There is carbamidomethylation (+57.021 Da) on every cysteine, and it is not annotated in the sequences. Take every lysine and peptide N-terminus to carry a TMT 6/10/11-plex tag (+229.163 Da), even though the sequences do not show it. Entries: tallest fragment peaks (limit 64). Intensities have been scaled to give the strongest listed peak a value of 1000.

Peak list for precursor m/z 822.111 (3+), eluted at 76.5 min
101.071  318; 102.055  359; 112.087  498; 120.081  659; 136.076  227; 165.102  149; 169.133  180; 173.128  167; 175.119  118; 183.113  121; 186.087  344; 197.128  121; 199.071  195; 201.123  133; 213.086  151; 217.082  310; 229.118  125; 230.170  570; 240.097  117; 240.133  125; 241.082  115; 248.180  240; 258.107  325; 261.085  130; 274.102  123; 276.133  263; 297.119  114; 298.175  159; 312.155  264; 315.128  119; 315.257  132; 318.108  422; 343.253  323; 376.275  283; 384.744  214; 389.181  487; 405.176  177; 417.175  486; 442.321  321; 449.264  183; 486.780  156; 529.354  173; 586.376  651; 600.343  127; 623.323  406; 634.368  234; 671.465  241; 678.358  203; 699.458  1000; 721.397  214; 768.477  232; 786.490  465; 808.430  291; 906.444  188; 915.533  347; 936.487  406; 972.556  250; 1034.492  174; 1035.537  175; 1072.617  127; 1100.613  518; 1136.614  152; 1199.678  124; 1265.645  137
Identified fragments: 175.119 -> y1; 1035.537 -> y9; 1265.645 -> y11; 343.253 -> b1; 442.321 -> b2; 529.354 -> b3; 586.376 -> b4; 699.458 -> b5; 786.490 -> b6; 915.533 -> b7; 972.556 -> b8; 1100.613 -> b9; 1199.678 -> b10; 768.477 -> b6-H2O; 315.257 -> a1; 671.465 -> a5; 1072.617 -> a9; 274.102 -> SEG internal; 297.119 -> EGQ-H2O internal; 298.175 -> SPI internal; 315.128 -> EGQ internal; 101.071 -> imm. Q; 102.055 -> imm. E; 112.087 -> imm. R-NH3; 120.081 -> imm. F; 230.170 -> cleaved tag
Candidate: IVSGISEGQVETVQ[+0.9840]SSPITFR
Estimated confidence: likely
Precursor neutral mass: 2463.311 Da

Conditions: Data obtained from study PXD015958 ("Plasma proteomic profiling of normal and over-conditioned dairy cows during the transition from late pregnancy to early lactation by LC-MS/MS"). This sample is of Bos taurus origin. The study asks how the plasma proteome of dairy cows changes during the transition from late pregnancy to early lactation, and whether it differs between over-conditioned (high body condition score) and normal cows. Plasma from 5 cows per group at days -49, +7 and +21 relative to calving was measured by TMT 10plex quantitative proteomics, with a pooled internal standard in each plex. Sample details: strain: Holstein; material: blood plasma. Digested with trypsin. Spectra were acquired on Q Exactive Plus.